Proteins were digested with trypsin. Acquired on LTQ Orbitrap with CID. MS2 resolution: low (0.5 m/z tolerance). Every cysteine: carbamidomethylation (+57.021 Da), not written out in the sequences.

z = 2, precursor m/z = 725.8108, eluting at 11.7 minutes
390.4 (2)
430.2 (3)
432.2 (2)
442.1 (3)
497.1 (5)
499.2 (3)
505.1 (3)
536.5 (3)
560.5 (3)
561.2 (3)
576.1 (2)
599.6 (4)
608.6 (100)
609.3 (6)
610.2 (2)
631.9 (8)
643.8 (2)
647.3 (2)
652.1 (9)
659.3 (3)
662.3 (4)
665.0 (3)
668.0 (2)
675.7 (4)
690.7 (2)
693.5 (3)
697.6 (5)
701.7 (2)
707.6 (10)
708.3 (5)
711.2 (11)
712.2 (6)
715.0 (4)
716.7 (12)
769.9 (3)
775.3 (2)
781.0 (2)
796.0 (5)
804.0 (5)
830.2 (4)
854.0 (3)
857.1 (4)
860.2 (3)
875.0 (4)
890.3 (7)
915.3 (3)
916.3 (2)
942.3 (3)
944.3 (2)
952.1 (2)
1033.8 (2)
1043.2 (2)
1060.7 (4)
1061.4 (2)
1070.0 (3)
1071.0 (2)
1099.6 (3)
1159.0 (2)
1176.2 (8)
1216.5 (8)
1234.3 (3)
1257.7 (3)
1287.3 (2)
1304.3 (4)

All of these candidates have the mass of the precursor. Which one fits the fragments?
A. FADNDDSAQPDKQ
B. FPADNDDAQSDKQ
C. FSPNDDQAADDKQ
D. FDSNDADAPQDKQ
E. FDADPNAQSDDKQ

FSPNDDQAADDKQ, choice C. Matched b and y ions stand at 5 for A, 6 for B, 16 for C, 5 for D and 6 for E.

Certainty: confident, 99%
Peaks accounted for: y4 = 505.1, y5 = 576.1, y8 = 890.3, y11 = 1216.5, y11²⁺ = 608.6, y12²⁺ = 652.1, b5 = 561.2, b7 = 804.0, b8 = 875.0, b10 = 1061.4, b11 = 1176.2, b12 = 1304.3, b8-H2O = 857.1, b10-H2O = 1043.2, b12-NH3 = 1287.3, p-H2O²⁺ = 716.7